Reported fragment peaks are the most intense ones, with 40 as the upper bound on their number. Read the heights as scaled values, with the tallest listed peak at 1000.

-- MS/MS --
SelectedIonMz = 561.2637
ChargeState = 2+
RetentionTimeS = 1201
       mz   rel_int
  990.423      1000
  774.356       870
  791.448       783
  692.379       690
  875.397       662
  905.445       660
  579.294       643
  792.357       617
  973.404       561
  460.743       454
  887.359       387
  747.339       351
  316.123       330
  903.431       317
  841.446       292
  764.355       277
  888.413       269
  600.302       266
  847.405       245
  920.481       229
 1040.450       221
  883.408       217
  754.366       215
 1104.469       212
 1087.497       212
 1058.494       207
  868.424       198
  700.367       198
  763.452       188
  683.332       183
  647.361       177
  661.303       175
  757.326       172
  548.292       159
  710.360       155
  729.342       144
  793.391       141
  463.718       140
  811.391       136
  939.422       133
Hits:
1. SELRNM(+15.99)QDL [high]
Mods: oxidation on M6
Molecular formula: C44H76N14O18S
Calculated mass: 1120.5183 Da
Error: -4.8 ppm
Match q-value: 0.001
Observed mass: 1120.513 Da
Fragment annotation: 600.302 -> b5, 683.332 -> b6-CH4SO, 747.339 -> b6, 774.356 -> y6-H2O, 792.357 -> y6, 811.391 -> b7-CH4SO, 841.446 -> y7-CH4SO, 847.405 -> a7, 875.397 -> b7, 888.413 -> y7-NH3, 905.445 -> y7, 973.404 -> b8-NH3, 990.423 -> b8

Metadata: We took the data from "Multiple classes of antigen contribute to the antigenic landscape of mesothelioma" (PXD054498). The sample is from Homo sapiens. Sample details: material: pleural effusion cells; clinical group: epithelioid malignant pleural mesothelioma; extract: HLA class I peptides (W6/32 immunoprecipitation). Measurement was carried out with no protease digestion. Instrument for these spectra: Bruker Daltonics timsTOF series.